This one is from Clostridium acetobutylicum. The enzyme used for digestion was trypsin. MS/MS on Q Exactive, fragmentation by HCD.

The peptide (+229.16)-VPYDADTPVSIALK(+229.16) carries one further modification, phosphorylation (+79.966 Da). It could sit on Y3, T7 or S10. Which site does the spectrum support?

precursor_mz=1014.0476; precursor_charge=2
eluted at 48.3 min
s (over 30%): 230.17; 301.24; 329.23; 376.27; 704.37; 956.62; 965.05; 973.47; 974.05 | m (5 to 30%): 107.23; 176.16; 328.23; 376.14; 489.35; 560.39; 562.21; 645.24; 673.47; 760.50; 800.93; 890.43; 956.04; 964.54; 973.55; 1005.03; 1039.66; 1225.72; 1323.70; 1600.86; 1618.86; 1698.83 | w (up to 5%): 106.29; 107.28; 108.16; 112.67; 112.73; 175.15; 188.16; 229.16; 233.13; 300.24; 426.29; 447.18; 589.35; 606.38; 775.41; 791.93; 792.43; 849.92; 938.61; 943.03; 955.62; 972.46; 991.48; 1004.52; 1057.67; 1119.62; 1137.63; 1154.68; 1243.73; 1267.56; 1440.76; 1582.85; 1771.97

The modification is on T7: (+229.16)-VPYDADT(+79.97)PVSIALK(+229.16). The fragment evidence, y5 at 760.50, y7 at 956.62 and b9 at 1267.56, agrees with T7 but not with S10. Compatible with b4 at 704.37, b6 at 890.43 and y10 at 1323.70: T7. Not compatible: Y3.

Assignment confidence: almost certain, 99%
Peak labels: 376.27 y1; 489.35 y2; 560.39 y3; 673.47 y4; 760.50 y5; 956.62 y7; 1137.63 y8; 1323.70 y10; 1698.83 y13; 849.92 y13^2+; 329.23 b1; 426.29 b2; 589.35 b3; 704.37 b4; 775.41 b5; 890.43 b6; 1267.56 b9; 938.61 y7-H2O; 1039.66 y8-H3PO4; 1119.62 y8-H2O; 1154.68 y9-H3PO4; 1225.72 y10-H3PO4; 1600.86 y13-H3PO4; 800.93 y13-H3PO4^2+; 973.47 b7-H3PO4; 301.24 a1; 965.05 precursor-H3PO4^2+; 1005.03 precursor-H2O^2+; 376.14 int(PYD); 447.18 int(PYDA); 562.21 int(PYDAD); 230.17 tag ion